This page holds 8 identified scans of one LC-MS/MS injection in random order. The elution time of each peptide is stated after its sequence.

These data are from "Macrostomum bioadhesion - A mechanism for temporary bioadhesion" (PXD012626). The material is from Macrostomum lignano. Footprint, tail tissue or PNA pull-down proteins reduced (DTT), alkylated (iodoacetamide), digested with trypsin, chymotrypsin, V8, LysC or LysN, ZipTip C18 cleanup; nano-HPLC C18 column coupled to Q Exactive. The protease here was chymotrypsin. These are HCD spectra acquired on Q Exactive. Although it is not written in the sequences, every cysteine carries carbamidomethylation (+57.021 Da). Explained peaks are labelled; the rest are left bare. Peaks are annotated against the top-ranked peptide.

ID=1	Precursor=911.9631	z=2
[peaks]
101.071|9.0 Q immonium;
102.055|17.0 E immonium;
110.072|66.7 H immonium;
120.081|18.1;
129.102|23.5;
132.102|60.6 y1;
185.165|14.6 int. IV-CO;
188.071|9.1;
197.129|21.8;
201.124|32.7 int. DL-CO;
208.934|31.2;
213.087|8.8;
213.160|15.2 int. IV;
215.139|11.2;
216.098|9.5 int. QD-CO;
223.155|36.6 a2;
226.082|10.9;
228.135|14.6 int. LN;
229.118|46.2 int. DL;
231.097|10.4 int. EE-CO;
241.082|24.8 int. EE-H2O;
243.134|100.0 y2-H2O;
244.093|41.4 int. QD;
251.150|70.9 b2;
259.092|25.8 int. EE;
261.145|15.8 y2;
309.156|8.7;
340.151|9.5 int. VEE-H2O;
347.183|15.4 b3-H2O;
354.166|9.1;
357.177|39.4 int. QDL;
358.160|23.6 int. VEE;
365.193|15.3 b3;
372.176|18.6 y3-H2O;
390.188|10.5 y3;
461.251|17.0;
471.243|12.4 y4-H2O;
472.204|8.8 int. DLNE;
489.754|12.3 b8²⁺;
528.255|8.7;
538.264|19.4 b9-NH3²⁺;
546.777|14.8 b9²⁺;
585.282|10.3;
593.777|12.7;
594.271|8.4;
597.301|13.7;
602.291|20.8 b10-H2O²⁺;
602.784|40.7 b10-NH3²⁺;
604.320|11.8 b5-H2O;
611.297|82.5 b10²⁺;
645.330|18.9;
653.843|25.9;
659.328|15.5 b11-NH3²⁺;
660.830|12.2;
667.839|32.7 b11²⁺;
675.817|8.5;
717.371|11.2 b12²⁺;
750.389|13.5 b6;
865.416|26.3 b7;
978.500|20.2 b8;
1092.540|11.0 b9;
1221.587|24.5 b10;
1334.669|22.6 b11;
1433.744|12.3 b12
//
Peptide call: HLNKEQDLNEIVEEL 99%
Elution time: 38.7 minutes

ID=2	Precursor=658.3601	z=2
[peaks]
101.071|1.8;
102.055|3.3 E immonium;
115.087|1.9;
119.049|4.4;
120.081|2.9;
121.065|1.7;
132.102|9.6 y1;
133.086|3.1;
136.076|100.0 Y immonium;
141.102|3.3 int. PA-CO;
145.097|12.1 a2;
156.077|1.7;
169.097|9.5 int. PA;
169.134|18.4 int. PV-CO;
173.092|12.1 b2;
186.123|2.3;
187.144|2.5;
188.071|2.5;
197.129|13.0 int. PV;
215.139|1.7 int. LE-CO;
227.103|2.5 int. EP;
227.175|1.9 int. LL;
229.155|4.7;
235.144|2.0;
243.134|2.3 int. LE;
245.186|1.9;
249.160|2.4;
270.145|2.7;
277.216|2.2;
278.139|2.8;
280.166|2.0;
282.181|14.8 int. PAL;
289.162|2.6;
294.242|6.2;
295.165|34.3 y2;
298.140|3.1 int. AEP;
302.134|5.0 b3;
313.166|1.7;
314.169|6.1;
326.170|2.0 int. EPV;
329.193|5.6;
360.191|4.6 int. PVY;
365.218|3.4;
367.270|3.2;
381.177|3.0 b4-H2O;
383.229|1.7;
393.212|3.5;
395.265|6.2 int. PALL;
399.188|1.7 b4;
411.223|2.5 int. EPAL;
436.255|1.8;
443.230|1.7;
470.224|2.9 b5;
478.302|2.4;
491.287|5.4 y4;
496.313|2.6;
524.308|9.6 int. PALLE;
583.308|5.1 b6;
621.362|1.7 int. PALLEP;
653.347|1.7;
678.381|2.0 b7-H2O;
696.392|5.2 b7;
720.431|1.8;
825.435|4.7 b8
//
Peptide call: TAEPALLEPVYL 99%
Elution time: 45.6 minutes

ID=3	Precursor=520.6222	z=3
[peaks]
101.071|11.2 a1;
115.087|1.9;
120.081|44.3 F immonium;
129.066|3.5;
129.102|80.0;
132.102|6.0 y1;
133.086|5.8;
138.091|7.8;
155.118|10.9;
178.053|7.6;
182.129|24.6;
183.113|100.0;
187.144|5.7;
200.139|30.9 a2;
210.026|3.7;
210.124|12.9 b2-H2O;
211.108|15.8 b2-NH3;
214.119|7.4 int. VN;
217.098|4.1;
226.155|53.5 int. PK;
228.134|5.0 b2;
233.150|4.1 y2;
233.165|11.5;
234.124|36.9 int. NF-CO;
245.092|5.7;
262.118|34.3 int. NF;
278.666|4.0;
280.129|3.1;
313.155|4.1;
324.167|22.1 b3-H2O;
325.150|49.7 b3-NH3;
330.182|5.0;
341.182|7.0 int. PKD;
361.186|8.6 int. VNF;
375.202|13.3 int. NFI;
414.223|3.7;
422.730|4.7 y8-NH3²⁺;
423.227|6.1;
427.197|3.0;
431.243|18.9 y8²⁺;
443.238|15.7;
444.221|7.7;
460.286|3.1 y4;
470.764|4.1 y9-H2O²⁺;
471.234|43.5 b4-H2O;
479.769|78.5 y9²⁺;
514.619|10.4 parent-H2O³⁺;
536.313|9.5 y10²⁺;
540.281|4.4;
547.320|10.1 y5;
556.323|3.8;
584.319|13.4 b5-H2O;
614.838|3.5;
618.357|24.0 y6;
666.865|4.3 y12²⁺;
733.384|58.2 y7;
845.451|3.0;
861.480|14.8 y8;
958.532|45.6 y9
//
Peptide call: QVNFIPKDASRATL 99%
Elution time: 32.1 minutes

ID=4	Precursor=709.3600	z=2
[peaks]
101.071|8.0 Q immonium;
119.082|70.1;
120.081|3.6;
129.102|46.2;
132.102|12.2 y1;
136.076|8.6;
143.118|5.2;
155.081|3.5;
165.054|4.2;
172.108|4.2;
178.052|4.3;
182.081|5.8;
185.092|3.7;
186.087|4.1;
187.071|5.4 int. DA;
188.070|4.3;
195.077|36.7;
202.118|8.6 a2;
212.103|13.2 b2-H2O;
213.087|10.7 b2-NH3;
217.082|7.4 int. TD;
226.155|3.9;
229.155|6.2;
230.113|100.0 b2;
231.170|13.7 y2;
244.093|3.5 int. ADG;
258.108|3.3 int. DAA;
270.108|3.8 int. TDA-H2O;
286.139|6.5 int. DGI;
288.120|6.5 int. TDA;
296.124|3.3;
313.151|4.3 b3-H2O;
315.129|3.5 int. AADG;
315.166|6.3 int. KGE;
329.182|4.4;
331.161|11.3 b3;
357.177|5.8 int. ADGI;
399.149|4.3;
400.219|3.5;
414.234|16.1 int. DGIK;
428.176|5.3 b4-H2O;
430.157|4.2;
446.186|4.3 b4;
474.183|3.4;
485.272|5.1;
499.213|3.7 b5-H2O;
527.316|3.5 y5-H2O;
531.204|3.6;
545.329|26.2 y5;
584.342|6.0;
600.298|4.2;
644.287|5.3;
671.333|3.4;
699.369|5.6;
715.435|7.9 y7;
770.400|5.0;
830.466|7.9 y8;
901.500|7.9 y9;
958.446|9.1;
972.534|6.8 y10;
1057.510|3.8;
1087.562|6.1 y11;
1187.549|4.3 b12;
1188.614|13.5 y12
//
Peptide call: TQTDAADGIKGEVL 99%
Elution time: 30.3 minutes

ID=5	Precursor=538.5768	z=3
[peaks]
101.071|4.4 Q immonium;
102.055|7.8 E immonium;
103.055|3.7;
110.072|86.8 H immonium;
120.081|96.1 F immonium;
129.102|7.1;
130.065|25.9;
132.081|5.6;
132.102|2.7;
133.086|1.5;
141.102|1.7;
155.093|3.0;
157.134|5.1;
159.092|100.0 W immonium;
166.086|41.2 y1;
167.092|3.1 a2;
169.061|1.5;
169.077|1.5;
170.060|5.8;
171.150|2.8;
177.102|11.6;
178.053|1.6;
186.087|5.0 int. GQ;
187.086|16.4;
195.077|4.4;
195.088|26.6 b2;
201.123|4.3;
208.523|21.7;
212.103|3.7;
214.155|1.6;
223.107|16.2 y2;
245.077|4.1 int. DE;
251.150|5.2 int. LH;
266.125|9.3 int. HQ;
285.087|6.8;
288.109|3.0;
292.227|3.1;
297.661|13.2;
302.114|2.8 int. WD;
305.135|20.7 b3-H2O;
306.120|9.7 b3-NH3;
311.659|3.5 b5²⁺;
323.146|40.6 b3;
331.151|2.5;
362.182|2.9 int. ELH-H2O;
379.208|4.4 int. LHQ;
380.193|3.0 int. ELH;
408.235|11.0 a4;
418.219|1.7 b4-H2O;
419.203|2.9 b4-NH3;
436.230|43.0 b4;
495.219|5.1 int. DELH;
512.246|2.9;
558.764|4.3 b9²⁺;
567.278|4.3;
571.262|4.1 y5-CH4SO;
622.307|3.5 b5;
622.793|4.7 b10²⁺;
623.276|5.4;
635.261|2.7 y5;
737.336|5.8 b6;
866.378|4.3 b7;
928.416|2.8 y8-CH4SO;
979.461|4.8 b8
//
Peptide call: HGQLWDELHQM[+15.9949]GF 99%
Elution time: 37.2 minutes

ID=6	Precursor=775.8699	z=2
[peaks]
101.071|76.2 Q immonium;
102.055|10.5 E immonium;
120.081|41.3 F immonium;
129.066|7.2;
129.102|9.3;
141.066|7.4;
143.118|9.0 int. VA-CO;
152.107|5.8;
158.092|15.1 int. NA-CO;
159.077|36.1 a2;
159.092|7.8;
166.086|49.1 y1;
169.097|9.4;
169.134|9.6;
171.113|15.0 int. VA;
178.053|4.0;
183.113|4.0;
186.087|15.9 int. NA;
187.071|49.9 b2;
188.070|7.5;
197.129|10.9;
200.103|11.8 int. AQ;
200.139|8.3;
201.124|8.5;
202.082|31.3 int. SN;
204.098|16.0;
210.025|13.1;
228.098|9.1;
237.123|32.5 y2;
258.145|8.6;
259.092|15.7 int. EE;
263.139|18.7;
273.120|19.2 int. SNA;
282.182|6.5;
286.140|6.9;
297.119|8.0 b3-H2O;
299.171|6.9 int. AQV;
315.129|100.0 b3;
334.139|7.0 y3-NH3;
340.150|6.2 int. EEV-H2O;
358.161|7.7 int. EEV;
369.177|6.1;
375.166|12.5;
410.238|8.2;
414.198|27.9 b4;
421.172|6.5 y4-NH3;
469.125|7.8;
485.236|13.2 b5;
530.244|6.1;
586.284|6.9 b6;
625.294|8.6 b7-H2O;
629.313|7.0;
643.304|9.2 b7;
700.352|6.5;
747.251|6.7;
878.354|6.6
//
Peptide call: DAQVATGIEEVSNAF 99%
Elution time: 42.2 minutes

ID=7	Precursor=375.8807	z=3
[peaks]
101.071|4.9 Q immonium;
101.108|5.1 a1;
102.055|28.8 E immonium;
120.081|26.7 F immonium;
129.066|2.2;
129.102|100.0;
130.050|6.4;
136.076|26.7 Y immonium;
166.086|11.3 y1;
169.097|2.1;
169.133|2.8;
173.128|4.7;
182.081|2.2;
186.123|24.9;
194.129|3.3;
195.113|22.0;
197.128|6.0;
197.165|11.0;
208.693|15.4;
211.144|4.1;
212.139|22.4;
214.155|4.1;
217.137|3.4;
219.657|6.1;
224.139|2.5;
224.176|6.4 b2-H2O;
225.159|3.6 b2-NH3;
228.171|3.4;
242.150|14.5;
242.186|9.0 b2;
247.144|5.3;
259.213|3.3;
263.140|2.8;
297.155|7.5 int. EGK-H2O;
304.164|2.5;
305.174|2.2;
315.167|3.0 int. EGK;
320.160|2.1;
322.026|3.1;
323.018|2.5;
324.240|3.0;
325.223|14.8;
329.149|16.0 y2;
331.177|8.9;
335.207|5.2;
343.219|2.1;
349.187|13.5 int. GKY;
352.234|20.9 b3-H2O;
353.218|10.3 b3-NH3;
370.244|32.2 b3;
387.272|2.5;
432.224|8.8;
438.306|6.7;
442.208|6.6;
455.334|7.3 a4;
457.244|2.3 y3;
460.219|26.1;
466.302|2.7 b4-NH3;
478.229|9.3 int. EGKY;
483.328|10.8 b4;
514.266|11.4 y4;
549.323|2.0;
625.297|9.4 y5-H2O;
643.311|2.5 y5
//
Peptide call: KIQIEGKYF 99%
Elution time: 31.2 minutes

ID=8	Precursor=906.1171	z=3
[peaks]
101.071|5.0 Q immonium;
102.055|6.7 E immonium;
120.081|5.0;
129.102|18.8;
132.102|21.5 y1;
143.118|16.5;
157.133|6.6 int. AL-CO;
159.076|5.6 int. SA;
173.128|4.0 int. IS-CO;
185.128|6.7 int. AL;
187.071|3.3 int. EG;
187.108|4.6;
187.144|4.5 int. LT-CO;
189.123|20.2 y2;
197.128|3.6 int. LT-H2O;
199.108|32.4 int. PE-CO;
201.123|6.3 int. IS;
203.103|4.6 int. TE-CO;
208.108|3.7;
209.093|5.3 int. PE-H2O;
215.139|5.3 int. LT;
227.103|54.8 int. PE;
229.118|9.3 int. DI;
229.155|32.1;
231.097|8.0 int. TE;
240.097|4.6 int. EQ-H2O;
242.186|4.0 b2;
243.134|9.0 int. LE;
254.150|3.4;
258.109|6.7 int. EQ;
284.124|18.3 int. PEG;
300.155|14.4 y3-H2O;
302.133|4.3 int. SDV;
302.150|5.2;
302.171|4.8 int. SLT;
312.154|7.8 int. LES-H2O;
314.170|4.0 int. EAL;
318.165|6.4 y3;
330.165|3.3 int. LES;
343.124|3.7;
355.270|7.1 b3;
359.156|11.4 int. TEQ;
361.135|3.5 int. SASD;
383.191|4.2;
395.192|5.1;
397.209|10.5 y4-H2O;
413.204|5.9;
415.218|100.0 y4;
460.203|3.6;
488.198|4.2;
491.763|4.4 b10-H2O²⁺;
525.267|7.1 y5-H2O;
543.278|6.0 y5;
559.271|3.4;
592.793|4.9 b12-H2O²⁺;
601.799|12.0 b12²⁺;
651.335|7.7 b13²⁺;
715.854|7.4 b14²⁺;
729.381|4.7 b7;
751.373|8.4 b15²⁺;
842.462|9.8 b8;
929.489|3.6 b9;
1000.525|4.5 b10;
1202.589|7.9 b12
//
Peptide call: KLIGSDDISASDVEALESLTEQPEGL 99%
Elution time: 46.0 minutes